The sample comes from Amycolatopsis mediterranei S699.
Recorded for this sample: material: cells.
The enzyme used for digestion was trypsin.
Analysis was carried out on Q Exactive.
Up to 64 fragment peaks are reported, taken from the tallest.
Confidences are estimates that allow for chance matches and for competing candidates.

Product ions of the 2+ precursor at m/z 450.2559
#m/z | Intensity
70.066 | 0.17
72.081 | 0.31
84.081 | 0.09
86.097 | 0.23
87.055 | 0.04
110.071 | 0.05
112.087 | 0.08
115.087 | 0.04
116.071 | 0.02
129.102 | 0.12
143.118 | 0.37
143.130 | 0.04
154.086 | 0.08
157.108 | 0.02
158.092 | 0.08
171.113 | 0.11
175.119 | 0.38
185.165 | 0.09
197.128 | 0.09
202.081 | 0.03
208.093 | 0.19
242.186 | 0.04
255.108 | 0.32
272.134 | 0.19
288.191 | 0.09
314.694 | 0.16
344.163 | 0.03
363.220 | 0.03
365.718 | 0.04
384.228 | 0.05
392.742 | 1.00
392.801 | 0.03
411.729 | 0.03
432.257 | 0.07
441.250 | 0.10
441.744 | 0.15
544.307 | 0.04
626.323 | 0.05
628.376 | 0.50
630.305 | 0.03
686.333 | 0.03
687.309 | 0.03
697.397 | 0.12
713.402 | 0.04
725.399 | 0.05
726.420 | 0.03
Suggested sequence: DRPVTGVR (98%)
Formula: C37H66N14O12; Precursor error: -1.4 ppm; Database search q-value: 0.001; Protein match: Maltokinase (RAM_13200, A0A9R0U831); Residues: 29-36; Protein's organism: Amycolatopsis mediterranei; Neutral mass: 898.497 Da
Explained peaks:
| m/z | ion |
|---|---|
| 392.742 | y7++ |
| 628.376 | y6 |
| 175.119 | y1 |
| 255.108 | b2-NH3 |
| 72.081 | Imm-V |
| 272.134 | b2 |
| 70.066 | Imm-P |
| 314.694 | y6++ |
| 441.744 | prec-NH3++ |
| 697.397 | a7 |
| 441.250 | prec-H2O++ |
| 197.128 | internal PV |
| 158.092 | y1-NH3 |
| 112.087 | Imm-R-NH3 |
| 432.257 | y4 |
| 384.228 | y7-NH3++ |
| 725.399 | b7 |
| 626.323 | b6 |
| 157.108 | y1-H2O |